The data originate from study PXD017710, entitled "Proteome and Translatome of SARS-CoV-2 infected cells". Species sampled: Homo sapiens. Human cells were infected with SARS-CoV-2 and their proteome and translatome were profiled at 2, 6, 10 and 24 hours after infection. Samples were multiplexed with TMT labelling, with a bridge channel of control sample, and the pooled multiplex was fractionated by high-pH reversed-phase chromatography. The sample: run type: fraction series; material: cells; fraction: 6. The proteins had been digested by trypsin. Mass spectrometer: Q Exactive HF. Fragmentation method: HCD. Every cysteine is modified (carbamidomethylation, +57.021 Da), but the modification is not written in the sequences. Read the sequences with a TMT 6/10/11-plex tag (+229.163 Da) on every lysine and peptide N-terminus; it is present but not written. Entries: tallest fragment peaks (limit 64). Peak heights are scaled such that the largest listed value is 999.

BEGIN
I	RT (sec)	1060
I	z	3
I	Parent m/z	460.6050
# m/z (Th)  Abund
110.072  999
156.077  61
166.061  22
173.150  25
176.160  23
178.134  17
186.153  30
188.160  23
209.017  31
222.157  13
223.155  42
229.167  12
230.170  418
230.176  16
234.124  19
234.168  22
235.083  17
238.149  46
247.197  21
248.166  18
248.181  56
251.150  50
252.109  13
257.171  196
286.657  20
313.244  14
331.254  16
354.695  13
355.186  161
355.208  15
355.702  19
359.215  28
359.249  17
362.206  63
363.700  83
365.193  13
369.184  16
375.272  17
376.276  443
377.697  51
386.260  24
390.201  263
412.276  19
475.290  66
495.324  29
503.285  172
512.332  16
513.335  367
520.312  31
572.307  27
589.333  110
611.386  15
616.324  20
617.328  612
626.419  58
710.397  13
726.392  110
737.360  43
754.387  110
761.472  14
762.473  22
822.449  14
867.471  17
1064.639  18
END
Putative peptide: CINHLHK (0.99)
Mods: only the fixed ones | Theoretical neutral mass: 1378.7909 Da | Precursor mass error: +1.6 ppm | Protein match: Scaffold attachment factor B1 (SAFB, Q15424) | Taxon: Homo sapiens | Neutral mass: 1378.793 Da
Explained peaks:
- 110.072: Imm-H
- 223.155: HL-CO internal
- 230.170: tag ion
- 251.150: HL internal
- 252.109: NH internal
- 257.171: y2++
- 359.249: y1-NH3
- 362.206: a1
- 365.193: INH internal
- 369.184: b4-NH3++
- 376.276: y1
- 377.697: b4++
- 390.201: b1
- 475.290: a2
- 495.324: y2-H2O
- 503.285: b2
- 513.335: y2
- 589.333: a3
- 617.328: b3
- 626.419: y3
- 726.392: a4
- 737.360: b4-NH3
- 754.387: b4
- 867.471: b5